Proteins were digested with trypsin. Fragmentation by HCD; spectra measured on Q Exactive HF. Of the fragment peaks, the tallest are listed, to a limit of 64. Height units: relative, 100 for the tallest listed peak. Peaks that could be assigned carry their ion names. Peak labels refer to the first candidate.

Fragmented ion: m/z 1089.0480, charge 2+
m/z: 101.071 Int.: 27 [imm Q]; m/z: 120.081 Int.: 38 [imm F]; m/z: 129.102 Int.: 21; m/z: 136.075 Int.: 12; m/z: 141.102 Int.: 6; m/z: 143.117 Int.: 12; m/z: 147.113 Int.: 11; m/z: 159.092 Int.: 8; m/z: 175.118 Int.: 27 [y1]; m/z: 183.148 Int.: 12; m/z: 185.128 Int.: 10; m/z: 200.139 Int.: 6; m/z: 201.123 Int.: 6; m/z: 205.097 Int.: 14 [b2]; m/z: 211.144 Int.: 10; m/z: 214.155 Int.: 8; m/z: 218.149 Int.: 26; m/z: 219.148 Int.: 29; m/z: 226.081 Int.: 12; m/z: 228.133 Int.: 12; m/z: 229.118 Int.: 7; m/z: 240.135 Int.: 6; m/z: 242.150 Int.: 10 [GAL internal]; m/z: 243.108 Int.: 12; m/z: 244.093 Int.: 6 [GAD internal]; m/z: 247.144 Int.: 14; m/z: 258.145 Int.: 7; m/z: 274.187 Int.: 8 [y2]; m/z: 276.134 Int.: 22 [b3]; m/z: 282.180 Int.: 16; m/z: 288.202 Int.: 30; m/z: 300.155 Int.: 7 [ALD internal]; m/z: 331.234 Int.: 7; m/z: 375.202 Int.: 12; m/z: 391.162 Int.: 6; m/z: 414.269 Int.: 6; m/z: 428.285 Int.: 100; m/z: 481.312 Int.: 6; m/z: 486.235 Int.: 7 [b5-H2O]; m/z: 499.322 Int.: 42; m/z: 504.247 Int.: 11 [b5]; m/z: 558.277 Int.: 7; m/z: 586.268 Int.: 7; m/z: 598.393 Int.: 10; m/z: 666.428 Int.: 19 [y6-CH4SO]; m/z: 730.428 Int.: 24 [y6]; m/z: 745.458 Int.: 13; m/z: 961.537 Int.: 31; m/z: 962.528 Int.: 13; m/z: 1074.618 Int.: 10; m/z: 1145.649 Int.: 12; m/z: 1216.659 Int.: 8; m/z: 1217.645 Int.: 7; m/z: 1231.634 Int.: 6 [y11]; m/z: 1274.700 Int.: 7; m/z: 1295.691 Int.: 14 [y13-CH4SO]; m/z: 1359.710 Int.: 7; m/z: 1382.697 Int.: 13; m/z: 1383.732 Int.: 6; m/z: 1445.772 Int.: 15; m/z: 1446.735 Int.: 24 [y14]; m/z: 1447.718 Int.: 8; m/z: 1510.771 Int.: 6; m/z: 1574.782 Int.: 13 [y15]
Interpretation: FGALDVQSGADDTGLPM[+15.9949]LVVR
Confidence in the match: 0.99
Not ruled out: none
Modified residues: oxidation on M17; Calculated mass: 2176.0834 Da; Explained intensity: 30%; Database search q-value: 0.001; Stretches of unproven order: F1-G2, L4-D5, S8-A10, D11-L15, P16-V19